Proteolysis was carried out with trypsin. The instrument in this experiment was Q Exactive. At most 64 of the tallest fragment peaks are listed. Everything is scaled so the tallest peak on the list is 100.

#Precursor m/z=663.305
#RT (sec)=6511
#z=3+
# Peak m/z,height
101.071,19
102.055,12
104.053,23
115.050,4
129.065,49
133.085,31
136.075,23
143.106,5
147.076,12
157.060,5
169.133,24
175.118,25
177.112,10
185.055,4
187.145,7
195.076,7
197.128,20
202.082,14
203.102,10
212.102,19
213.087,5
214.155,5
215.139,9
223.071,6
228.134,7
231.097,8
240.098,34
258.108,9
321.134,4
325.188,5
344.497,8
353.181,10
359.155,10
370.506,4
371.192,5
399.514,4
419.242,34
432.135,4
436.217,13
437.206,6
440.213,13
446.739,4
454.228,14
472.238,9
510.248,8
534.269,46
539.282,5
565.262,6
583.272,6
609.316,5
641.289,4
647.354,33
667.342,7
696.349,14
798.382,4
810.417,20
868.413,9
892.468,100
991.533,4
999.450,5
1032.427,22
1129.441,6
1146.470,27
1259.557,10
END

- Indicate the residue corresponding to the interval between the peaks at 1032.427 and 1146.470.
  They sit 114.043 apart, and that matches asparagine (N) (residue mass 114.043).

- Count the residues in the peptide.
  Number of residues: 15.

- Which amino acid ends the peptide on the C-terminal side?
  Arginine (R)

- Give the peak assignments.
  101.07 [Imm-Q]; 102.06 [a1]; 104.05 [Imm-M]; 136.08 [Imm-Y]; 175.12 [y1]; 187.15 [int LT-CO]; 197.13 [int LT-H2O]; 203.10 [int TE-CO]; 213.09 [int TE-H2O]; 215.14 [int LT]; 228.13 [int LN]; 231.10 [int TE]; 240.10 [b2-H2O]; 258.11 [b2]; 353.18 [b3-H2O]; 359.16 [int TEQ]; 371.19 [b3]; 419.24 [y3]; 454.23 [b4-H2O]; 472.24 [b4]; 534.27 [y4]; 583.27 [b5-H2O]; 647.35 [y5]; 810.42 [y6]; 1032.43 [y7]; 1129.44 [y8-NH3]; 1146.47 [y8]; 1259.56 [y9]

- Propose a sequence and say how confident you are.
  #1 EQLTEQLNC(+119.00)YLDLMR (highly likely, 90%)

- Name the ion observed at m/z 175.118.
  The signal at m/z 175.118 is annotated y1: the last residue (R), charge 1+.

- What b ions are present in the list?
  b2, b3 and b4.

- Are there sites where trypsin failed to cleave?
  Zero.

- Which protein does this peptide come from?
  Glycerol-3-phosphate acyltransferase (plsB, P58130, Escherichia coli), residues 543 to 557.